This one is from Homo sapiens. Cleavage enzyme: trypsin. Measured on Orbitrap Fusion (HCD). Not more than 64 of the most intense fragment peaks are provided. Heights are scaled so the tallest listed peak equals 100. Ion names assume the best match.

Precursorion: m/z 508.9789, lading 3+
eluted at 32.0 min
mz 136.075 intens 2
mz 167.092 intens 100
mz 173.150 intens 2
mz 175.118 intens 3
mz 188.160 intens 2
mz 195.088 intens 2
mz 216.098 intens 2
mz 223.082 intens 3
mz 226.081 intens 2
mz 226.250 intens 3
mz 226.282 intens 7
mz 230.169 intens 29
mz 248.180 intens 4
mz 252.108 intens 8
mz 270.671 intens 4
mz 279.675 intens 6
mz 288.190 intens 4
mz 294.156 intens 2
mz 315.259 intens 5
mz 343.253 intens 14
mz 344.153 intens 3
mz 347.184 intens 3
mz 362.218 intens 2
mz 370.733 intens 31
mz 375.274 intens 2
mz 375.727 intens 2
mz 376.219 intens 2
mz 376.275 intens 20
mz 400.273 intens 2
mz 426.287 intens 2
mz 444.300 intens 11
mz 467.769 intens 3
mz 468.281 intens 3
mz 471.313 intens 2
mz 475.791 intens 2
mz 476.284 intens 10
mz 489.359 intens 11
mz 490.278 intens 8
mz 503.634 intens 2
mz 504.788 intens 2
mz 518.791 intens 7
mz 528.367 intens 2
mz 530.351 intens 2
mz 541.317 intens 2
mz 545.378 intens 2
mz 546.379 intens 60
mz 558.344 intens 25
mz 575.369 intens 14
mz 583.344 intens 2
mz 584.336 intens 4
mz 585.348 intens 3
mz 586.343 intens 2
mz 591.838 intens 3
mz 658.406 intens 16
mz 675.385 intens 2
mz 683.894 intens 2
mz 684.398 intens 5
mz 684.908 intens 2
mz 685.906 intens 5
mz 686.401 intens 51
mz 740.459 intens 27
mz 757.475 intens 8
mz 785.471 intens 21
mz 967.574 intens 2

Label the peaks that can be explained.
216.10 internal TN, 230.17 cleaved tag, 252.11 internal H(cam)G, 294.16 internal VH(cam), 315.26 a1+, 343.25 b1+, 344.15 internal TNQ, 362.22 y4-NH3++, 370.73 y4++, 376.28 y1+, 426.29 b2-H2O+, 444.30 b2+, 489.36 y2+, 490.28 b6++, 518.79 b7++, 528.37 y3-H2O+, 530.35 a3+, 541.32 y7++, 546.38 y3+, 558.34 b3+, 591.84 y8++, 658.41 a4+, 686.40 b4+, 740.46 y4+, 757.48 a5+, 785.47 b5+

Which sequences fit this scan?
(tmt)-ITNQVH(cam)GLK(tmt)
Reliability: fairly confident

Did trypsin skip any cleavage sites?
No missed cleavages.

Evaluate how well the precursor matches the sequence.
That is an error of -2.7 ppm, since the calculated m/z is 508.9803.

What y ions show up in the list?
y1, y2, y3, y4, y7 and y8.

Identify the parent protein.
26S proteasome non-ATPase regulatory subunit 7 (PSMD7, P51665), residues 191 to 199.